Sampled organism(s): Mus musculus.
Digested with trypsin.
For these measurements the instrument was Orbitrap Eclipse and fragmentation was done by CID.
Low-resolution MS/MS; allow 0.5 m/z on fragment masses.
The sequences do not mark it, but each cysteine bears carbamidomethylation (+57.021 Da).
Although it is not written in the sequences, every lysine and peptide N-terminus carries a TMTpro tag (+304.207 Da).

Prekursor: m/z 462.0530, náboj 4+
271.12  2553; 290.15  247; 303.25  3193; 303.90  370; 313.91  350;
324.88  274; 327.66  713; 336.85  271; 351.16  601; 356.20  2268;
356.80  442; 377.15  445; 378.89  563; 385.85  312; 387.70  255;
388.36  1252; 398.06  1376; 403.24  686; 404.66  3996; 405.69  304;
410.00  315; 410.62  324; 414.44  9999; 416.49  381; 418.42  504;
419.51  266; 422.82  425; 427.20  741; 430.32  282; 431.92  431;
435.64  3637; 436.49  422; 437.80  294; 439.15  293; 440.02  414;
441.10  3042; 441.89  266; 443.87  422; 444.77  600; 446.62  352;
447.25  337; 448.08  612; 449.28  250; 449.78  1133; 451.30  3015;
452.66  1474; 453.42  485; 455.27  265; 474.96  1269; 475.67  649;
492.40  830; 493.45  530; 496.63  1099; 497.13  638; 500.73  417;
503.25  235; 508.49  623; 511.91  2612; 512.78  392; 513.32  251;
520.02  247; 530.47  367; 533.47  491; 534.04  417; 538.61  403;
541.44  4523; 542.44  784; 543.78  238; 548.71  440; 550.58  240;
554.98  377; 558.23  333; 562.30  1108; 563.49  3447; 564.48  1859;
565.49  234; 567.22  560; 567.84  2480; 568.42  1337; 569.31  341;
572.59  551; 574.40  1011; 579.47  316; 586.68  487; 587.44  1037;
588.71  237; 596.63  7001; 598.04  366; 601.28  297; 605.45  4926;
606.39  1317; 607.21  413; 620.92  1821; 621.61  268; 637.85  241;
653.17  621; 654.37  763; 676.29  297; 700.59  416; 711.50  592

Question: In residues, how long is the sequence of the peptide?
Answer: Number of residues: 9.

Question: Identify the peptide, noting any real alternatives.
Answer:
1) VHIGPKPGK, probability 99%

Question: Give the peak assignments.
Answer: 414.44 b(6) 3+, 596.63 y(6) 2+, 605.45 y(3), 541.44 b(2), 404.66 b(5) 2+, 303.25 y(3) 2+, 451.30 y(1), 567.84 y(5) 2+, 356.20 b(4) 2+, 620.92 b(6) 2+, 606.39 y(3) M+1, 542.44 b(2) M+1, 508.49 y(2), 711.50 b(4)